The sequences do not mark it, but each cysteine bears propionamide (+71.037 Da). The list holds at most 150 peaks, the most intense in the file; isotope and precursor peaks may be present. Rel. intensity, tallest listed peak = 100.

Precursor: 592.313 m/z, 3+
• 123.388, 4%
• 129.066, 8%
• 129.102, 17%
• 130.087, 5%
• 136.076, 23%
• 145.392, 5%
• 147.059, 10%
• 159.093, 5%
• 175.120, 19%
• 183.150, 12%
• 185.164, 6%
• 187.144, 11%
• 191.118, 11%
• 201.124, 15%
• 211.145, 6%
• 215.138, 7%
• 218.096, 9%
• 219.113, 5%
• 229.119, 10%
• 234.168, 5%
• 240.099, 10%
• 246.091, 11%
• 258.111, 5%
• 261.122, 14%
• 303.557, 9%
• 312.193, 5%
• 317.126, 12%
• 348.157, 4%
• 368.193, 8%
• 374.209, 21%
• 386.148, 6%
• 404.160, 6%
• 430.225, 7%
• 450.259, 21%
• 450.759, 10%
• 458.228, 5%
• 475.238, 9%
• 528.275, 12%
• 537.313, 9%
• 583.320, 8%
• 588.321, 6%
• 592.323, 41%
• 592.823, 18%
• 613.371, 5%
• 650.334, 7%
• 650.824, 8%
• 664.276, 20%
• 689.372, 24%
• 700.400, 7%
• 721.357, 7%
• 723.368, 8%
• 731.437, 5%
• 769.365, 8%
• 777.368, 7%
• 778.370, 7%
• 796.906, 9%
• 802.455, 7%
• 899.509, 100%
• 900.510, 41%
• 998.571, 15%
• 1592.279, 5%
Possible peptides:
- CAASPYLVPLTLHYR: 0.99
Chemical formula: C82H127N21O21S
Explained intensity: 60%
Bonds covered: 11 of 14
Protein: Uridine diphosphate glucose pyrophosphatase NUDT14 (NUDT14, Q05B60)
Species: Bos taurus
Neutral mass: 1773.917 Da
Fragment matches: 136.076: imm. Y; 147.059: a1; 175.120: y1; 183.150: internal PL-CO; 187.144: internal LT-CO; 211.145: internal PL; 215.138: internal LT; 218.096: a2; 246.091: b2; 261.122: internal PY; 312.193: internal PLT; 317.126: b3; 348.157: internal SPY; 374.209: internal PYL; 386.148: b4-H2O; 404.160: b4; 450.259: y7²⁺; 450.759: y7²⁺ 13C; 475.238: y3; 588.321: y4; 664.276: b6; 689.372: y5; 777.368: b7; 778.370: b7 13C; 802.455: y6; 899.509: y7; 900.510: y7 13C; 998.571: y8

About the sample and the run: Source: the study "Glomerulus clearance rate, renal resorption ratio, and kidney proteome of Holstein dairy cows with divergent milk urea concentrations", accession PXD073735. The sample was obtained from Bos taurus. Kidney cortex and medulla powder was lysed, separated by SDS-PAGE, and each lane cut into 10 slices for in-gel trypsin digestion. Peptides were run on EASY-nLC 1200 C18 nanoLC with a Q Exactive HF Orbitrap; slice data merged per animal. Conditions of this sample: strain: German Holstein; material: kidney cortex and medulla; medium: total mixed ration, 15% crude protein. Protease for the digest: trypsin. Instrument: Q Exactive HF.